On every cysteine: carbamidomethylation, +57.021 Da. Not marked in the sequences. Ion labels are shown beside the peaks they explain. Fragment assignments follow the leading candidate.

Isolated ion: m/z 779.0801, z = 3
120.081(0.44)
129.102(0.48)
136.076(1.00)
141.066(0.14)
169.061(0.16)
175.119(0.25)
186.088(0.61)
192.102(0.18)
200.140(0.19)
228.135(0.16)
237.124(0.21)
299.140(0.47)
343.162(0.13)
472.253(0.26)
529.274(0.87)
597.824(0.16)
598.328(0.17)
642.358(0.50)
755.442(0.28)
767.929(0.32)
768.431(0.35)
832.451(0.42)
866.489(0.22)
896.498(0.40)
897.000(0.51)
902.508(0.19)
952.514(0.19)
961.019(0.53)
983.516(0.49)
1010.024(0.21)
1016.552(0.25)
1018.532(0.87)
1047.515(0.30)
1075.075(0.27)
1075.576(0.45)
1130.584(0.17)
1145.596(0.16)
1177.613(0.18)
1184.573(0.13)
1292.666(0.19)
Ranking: no reliable match
Neutral mass: 2334.218 Da

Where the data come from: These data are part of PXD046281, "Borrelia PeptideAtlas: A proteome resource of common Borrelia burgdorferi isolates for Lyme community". The sample comes from Borreliella burgdorferi. Recorded for this sample: run type: fraction series; strain: B31-5A4; extract: total proteome, high pH reversed-phase fractionation; fraction: fraction 8.